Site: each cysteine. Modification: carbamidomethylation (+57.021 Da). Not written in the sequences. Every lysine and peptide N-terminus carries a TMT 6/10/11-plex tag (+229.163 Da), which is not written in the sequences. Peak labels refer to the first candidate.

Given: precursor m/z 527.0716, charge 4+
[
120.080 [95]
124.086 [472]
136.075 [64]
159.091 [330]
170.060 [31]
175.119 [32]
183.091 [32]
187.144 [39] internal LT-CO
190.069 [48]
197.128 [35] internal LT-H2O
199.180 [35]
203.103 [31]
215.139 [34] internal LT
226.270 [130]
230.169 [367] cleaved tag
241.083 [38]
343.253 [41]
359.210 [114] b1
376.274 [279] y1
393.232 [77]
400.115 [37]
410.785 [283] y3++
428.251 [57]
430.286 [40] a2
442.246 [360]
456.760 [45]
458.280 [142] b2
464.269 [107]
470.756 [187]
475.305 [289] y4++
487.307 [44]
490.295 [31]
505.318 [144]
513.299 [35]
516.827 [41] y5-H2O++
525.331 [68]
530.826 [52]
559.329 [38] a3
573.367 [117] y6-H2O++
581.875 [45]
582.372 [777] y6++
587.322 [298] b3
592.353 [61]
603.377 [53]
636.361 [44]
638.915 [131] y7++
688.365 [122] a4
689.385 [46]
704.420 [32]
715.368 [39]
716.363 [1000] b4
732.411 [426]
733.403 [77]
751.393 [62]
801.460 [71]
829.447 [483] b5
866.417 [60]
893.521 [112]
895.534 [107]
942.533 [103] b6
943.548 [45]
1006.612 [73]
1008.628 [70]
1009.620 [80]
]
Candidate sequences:
1. EVEELILTESKK (0.99)
Molecular formula: C86[13C]12H168N17[15N]3O29; Monoisotopic mass: 2104.2600 Da; Mass error: -1.3 ppm; Share of listed intensity explained: 53%; Species: Homo sapiens; Measured neutral mass: 2104.257 Da; Order not shown by the fragments: L7-T8, S10-K11

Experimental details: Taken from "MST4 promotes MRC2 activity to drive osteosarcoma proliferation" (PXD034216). Biological source: Homo sapiens. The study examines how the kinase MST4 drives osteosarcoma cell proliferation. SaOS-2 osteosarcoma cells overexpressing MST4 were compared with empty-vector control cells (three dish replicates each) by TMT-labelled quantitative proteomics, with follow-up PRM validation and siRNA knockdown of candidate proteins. Cleaved with trypsin. Spectra were recorded on Orbitrap Fusion using HCD fragmentation.